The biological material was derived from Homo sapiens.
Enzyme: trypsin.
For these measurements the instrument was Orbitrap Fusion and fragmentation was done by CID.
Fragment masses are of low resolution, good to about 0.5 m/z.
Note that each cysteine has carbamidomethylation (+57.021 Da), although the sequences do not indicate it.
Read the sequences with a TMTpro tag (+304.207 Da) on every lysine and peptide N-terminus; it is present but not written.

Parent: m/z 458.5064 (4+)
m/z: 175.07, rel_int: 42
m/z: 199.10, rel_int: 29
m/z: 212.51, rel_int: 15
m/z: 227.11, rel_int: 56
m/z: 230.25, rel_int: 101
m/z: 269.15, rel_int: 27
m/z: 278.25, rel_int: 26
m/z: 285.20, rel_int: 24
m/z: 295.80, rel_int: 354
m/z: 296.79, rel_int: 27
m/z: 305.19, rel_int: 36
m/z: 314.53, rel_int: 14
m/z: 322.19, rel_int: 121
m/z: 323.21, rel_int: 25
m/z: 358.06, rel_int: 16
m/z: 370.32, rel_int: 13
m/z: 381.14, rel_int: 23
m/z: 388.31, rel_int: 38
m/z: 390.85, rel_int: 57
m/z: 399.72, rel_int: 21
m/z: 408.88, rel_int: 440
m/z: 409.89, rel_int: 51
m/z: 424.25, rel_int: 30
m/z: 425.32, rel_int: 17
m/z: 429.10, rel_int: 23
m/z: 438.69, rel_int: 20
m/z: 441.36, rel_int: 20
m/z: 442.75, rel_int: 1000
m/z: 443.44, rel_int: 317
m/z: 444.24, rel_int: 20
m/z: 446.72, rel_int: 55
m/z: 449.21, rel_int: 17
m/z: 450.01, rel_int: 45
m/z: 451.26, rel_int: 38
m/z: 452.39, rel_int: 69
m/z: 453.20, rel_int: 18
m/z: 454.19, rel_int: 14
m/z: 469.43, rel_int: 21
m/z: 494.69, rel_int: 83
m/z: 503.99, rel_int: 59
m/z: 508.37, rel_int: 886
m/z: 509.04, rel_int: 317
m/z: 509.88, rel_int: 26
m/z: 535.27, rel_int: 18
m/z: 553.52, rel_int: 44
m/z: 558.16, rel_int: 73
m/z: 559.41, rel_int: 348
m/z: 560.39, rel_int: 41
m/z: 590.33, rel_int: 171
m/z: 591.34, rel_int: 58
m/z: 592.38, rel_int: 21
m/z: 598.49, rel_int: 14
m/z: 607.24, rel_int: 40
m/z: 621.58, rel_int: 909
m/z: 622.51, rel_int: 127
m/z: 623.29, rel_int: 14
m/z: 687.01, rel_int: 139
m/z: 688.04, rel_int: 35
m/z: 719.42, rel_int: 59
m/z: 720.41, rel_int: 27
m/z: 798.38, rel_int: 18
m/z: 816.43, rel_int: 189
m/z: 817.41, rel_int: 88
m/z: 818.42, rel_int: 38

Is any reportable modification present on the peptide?
No, none to report.

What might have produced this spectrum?
FKMPEMHFR, firm

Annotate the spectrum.
ion	m/z
y1	175.07
y2	322.19
y3++	230.25
y4	590.33
y4++	295.80
y5	719.42
y6	816.43
y6++	408.88
b1	452.39
b2++	442.75
b3++	508.37
b5++	621.58
b6++	687.01
y2-NH3	305.19
b1 isotope	453.20
y4 isotope	591.34
y5 isotope	720.41
y6 isotope	817.41